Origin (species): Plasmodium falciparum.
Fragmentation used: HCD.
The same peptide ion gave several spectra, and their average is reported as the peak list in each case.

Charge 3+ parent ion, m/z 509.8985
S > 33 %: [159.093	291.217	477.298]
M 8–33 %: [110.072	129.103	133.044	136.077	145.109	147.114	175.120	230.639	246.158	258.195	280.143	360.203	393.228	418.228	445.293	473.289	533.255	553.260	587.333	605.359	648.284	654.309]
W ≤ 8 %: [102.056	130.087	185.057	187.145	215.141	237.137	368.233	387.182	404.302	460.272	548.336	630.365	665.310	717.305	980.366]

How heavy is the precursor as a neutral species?
1526.674 Da, which is the difference m/z − 1.00728 multiplied by 3.

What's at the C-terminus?
K = lysine.

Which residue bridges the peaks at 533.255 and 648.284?
They sit 115.029 apart, and that matches aspartate (D) (residue mass 115.027).

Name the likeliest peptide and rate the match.
(itraq4)-LC(cam)DDC(cam)DGAWK(itraq4)
Match probability: 99%

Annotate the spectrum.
{"291.22": "y1", "477.30": "y2", "159.09": "immonium W", "230.64": "y2-NH3(2+)", "648.28": "b4", "145.11": "intact tag", "533.26": "b3", "133.04": "immonium C(cam)", "418.23": "b2", "258.20": "b1", "605.36": "y4", "980.37": "b7", "460.27": "y2-NH3", "548.34": "y3"}